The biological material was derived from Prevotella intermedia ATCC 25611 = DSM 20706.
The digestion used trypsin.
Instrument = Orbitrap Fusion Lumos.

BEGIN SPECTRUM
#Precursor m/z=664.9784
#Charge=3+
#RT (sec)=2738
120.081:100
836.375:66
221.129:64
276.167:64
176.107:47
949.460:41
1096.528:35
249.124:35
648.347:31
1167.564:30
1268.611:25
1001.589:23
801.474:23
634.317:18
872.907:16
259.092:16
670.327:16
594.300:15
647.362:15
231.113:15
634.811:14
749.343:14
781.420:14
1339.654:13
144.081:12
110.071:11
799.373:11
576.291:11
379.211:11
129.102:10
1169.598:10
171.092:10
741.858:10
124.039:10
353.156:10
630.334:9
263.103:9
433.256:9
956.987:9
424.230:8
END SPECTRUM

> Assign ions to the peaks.
Imm-F at 120.081 | a2+ at 221.129 | b2-H2O+ at 231.113 | b2+ at 249.124 | int. DE(+14.02) at 259.092 | int. FD at 263.103 | y2+ at 276.167 | y5+ at 634.317 | y11++ at 634.811 | y12++ at 670.327 | y13++ at 741.858 | y6+ at 749.343 | y14++ at 799.373 | y7+ at 836.375 | y15++ at 872.907 | y8+ at 949.460 | y9+ at 1096.528 | y10+ at 1167.564 | y11+ at 1268.611 | y12+ at 1339.654

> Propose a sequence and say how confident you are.
FTFDE(+14.02)ATAFISDDKDTR
Conf.: 90%